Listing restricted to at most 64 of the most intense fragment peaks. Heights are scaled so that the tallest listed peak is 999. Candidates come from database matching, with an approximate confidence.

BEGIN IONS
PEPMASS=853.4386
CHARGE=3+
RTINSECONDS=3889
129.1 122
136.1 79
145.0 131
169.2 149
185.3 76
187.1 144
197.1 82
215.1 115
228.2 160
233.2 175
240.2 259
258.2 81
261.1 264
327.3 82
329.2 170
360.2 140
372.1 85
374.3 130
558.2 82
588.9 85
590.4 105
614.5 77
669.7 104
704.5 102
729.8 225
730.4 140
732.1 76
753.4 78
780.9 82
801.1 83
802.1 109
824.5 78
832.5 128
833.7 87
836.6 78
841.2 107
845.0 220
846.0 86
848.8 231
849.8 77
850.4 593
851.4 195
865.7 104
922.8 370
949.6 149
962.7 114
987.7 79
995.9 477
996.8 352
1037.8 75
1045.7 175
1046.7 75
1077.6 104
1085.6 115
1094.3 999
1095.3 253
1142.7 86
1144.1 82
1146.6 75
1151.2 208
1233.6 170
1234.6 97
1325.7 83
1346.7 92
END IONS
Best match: (carb)-TLNPVFNEQFTFKVPYSELGGK (medium)
Neutral mass: 2557.294 Da
Fragment assignments: y3 261.1, y4 374.3, y6 590.4, y7 753.4, y8 850.4, y9 949.6, y10 1077.6, y12 1325.7, y14++ 801.1, y15++ 865.7, y16++ 922.8, y17++ 995.9, y18++ 1045.7, y19++ 1094.3, y19+++ 729.8, y20++ 1151.2, b1 145.0, b2 258.2, b3 372.1, b10 1233.6, y1-H2O 129.1, y2-NH3 187.1, y8-H2O 832.5, b2-H2O 240.2, immonium Y 136.1, y8 13C 851.4, b10 13C 1234.6

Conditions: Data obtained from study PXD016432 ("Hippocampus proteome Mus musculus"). The sample material stems from Mus musculus. The digest was prepared with trypsin. The instrument was Orbitrap Fusion ETD, and the fragmentation method was HCD. The fragment scans are low resolution (about ±0.5 m/z).